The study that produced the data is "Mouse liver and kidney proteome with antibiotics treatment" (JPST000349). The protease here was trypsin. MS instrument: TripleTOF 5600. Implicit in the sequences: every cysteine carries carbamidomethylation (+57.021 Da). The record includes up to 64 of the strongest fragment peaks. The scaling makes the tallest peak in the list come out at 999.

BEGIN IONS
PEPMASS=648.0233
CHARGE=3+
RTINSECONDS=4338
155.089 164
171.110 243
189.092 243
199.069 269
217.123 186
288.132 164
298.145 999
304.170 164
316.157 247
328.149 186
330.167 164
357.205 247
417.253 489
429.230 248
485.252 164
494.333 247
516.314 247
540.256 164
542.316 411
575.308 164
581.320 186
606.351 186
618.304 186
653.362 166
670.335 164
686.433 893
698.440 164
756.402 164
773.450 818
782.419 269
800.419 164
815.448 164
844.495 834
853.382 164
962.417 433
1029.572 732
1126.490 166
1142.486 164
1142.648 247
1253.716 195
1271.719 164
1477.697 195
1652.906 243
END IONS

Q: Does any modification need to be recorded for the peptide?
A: The answer is no.

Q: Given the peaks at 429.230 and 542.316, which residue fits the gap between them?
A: The separation is 113.086, consistent with leucine or isoleucine (L/I) at residue mass 113.084.

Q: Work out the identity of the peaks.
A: b2-H2O (199.069), b3-H2O (298.145), y3 (417.253), b4 (429.230), y4 (516.314), b5 (542.316), b6-H2O (653.362), y7 (773.450), b7 (800.419), y8 (844.495), y10 (1029.572), y11 (1142.648), y12 (1271.719)

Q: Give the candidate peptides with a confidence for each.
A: DTVLLEELGQASGLVLER (prob. 0.99)

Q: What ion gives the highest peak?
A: At m/z 298.145: b3-H2O, corresponding to the first 3 residues (DTV), charge 1+ after loss of water.

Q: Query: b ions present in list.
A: b4, b5 and b7.

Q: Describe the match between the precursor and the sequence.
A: We calculate m/z 648.0212, so the error is +3.2 ppm.